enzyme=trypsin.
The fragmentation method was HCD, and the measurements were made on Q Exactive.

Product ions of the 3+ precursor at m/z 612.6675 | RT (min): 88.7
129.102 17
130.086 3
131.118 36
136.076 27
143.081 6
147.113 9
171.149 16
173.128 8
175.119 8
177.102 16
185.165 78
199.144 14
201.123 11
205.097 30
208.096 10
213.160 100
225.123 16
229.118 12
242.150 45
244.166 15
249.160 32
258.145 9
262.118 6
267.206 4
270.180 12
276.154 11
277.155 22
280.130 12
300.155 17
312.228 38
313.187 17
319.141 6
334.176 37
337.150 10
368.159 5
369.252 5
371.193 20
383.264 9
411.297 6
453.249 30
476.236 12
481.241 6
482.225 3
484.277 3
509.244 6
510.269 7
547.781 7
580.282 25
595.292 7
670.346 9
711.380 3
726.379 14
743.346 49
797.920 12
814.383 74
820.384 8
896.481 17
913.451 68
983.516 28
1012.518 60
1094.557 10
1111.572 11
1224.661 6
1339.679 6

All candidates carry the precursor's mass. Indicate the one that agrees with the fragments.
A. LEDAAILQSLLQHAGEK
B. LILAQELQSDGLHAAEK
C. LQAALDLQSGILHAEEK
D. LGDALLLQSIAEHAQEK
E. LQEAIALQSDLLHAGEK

The answer is C.

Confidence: 0.99
Annotation: 129.102 (y1-H2O), 130.086 (y1-NH3), 147.113 (y1), 225.123 (b2-NH3), 242.150 (b2), 258.145 (y2-H2O), 276.154 (y2), 300.155 (int ALD), 313.187 (b3), 371.193 (int AALD), 476.236 (y4), 547.781 (y10-NH3(2+)), 670.346 (y12(2+)), 726.379 (y6), 797.920 (y15(2+)), 896.481 (y8), 983.516 (y9), 1094.557 (y10-NH3), 1111.572 (y10), 1224.661 (y11), 1339.679 (y12)
Probably mixed in: VIVVAYANYGR/2 at m/z 612.84, with 175.119 (y1), 213.160 (b2), 312.228 (b3), 411.297 (b4), 509.244 (y4), 580.282 (y5), 743.346 (y6), 814.383 (y7), 913.451 (y8), 1012.518 (y9)